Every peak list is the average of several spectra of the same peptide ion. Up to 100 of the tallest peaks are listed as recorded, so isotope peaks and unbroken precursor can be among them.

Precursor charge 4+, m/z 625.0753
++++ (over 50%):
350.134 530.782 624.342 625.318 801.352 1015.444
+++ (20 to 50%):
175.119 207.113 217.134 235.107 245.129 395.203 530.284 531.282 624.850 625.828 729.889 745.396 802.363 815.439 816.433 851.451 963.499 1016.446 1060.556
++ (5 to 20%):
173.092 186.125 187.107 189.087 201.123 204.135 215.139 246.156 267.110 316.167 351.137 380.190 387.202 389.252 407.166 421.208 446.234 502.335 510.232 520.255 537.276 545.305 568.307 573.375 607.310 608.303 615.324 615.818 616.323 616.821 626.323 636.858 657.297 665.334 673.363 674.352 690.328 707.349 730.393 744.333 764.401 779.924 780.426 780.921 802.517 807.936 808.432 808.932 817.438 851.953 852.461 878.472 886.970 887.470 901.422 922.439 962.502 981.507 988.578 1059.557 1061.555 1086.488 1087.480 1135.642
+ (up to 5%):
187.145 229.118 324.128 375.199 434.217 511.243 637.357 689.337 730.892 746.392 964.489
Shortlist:
#1 QSHAISTASGVGEHFADKTALITR: 0.99
Mods: none | Molecular formula: C107H173N33O36 | Theoretical neutral mass: 2496.2721 Da | Share of listed intensity explained: 16% | Taxon: Escherichia coli
Peak identities: 175.119 y1, 186.125 y3-H2O^2, 389.252 y3, 407.166 b4-NH3, 502.335 y4, 537.276 b5, 573.375 y5, 636.858 y11^2, 637.357 y11^2+i, 707.349 b7-H2O, 729.889 y13^2, 730.393 y13^2+i, 730.892 y13^2+2i, 802.517 y7, 807.936 y15^2, 808.432 y15^2+i, 808.932 y15^2+2i, 851.451 y16^2, 851.953 y16^2+i, 852.461 y16^2+2i, 886.970 y17^2, 887.470 y17^2+i, 922.439 b10-H2O, 988.578 y9, 1135.642 y10

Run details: This sample is of Escherichia coli origin. Fragmented using HCD.